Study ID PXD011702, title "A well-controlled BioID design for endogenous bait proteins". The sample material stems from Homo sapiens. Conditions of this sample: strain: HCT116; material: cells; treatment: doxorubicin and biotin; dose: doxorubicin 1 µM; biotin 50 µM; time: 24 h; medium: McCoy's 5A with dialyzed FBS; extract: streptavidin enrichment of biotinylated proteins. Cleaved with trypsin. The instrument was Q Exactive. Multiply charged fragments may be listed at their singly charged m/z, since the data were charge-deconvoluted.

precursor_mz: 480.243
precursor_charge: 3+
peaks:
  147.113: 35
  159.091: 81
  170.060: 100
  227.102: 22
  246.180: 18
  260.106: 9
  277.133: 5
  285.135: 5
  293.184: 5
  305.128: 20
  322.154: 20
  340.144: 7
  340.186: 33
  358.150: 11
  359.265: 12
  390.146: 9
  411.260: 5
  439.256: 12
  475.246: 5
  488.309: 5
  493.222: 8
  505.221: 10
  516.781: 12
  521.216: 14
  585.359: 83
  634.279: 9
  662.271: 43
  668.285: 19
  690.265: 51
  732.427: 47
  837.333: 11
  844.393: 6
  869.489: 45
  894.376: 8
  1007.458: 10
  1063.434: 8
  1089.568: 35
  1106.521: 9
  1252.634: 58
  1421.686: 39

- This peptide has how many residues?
  Peptide length = 11 residues.

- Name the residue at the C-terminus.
  Lysine, K.

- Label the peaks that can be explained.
  147.113 = y1, 159.091 = imm W, 227.102 = PE internal, 246.180 = y2, 285.135 = HF internal, 293.184 = y5++, 322.154 = a2, 340.186 = PEL internal, 358.150 = GYH internal, 359.265 = y3, 439.256 = PELV internal, 488.309 = y4, 505.221 = GYHF internal, 516.781 = y8++, 521.216 = YGYH internal, 585.359 = y5, 732.427 = y6, 869.489 = y7, 1089.568 = y9, 1252.634 = y10

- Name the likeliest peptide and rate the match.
  WYGYHFPELVK - near certain, 99%

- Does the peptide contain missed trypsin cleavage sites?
  None present.

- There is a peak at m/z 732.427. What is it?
  The ion at m/z 732.427 is y6, corresponding to the last 6 residues (FPELVK), charge 1+.

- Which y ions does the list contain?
  y1, y2, y3, y4, y5, y6, y7, y8, y9 and y10.